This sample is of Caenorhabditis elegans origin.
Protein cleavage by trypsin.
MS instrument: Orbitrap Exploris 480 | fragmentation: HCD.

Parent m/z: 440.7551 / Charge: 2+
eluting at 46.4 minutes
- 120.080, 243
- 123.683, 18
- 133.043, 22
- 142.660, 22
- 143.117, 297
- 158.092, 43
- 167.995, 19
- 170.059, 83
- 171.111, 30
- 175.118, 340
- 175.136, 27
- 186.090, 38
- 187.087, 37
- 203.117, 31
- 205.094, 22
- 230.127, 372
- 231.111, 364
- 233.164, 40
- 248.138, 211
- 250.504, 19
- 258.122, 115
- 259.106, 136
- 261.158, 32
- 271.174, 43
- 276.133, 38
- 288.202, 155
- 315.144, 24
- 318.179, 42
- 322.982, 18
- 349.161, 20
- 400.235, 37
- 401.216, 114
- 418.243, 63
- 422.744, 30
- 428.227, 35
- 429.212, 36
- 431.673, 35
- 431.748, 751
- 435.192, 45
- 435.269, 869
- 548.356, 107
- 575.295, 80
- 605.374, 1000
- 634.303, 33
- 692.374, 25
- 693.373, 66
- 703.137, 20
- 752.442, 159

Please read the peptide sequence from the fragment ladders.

Precursor record: m/z 440.7551 | charge 2+ | neutral mass 879.496 Da.

From the C-terminus, the y series, with water plus one proton (19.018) as its origin:
y1 175.118: +156.100 = R
y2 288.202: +113.084 = L/I
y3 435.269: +147.067 = F
y4 548.356: +113.087 = L/I
y5 605.374: +57.018 = G
y6 752.442: +147.068 = F
Mass difference, last y ion to MH+: 128.06 = Q

Spectrum assigned to QFGIFIR (calc. 879.497 Da). The steps do not tell L from I, so the letters chosen there are not shown by the ladders.

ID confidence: 99%
Fragment matches:
mz,ion
120.080,immonium F
143.117,int. GI-CO
158.092,y1-NH3
171.111,int. GI
175.118,y1
205.094,int. FG
233.164,int. IF-CO
248.138,a2
258.122,b2-H2O
259.106,b2-NH3
261.158,int. IF
271.174,y2-NH3
276.133,b2
288.202,y2
315.144,b3-H2O
318.179,int. FGI
418.243,y3-NH3
428.227,b4-H2O
429.212,b4-NH3
431.748,parent-H2O++
435.269,y3
548.356,y4
575.295,b5-H2O
605.374,y5
752.442,y6